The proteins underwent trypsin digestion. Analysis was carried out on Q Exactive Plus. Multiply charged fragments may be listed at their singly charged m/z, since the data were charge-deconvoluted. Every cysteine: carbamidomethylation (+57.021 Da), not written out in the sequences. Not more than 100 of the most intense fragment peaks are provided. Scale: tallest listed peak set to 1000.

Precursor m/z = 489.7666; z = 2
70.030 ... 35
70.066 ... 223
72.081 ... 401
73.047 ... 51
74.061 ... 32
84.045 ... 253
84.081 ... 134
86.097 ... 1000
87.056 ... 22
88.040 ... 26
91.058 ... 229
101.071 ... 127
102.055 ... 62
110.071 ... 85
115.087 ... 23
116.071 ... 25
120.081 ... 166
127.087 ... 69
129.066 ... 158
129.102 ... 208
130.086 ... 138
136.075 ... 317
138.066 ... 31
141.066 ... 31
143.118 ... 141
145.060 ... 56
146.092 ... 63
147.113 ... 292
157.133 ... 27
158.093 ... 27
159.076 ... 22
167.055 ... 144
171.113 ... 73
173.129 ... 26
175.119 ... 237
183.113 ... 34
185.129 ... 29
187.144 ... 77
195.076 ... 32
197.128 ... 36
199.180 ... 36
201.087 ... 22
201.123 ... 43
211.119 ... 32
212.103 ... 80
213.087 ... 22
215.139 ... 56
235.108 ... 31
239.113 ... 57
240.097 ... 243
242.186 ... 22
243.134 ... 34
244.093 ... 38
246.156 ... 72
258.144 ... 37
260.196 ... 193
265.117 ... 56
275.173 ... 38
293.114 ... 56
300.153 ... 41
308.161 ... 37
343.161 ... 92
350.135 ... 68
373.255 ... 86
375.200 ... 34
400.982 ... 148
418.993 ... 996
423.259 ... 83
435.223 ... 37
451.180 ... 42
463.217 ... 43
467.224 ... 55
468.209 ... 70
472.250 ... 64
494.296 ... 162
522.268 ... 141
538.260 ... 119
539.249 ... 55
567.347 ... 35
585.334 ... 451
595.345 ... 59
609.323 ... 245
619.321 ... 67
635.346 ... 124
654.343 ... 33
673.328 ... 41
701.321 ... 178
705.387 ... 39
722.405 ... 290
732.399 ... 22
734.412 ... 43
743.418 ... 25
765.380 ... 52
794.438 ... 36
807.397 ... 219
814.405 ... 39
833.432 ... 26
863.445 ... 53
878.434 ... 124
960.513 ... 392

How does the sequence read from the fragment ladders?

Precursor m/z = 489.7666, charge = 2+, neutral mass = 977.519 Da.

Series: y; read from: C-terminus; start: water plus a proton (19.018):
y1 147.113: +128.095 = K
y2 260.196: +113.083 = L/I
y3 423.259: +163.063 = Y
y4 494.296: +71.037 = A
y5 609.323: +115.027 = D
y6 722.405: +113.082 = L/I
Delta mass, final y ion to intact peptide (MH+): 256.12 = possibly Q + Q

These steps get as far as {256.12}LDAYLK, leaving the gaps open. Each L may be isoleucine.

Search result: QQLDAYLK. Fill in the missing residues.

The gap of 256.12 is QQ, calculated 256.117.
Peptide mass: 977.518 Da (calculated).

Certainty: confident, 99%
Annotation: 147.113: y1, 260.196: y2, 423.259: y3, 494.296: y4, 609.323: y5, 722.405: y6, 129.102: y1-H2O, 130.086: y1-NH3, 242.186: y2-H2O, 833.432: y7-NH3, 239.113: b2-H2O, 240.097: b2-NH3, 467.224: b4-H2O, 468.209: b4-NH3, 538.260: b5-H2O, 539.249: b5-NH3, 701.321: b6-H2O, 814.405: b7-H2O, 101.071: a1, 300.153: internal-LDA, 350.135: internal-DAY, 463.217: internal-LDAY, 84.045: imm Q-NH3, 84.081: imm K-NH3, 86.097: imm L/I, 88.040: imm D, 136.075: imm Y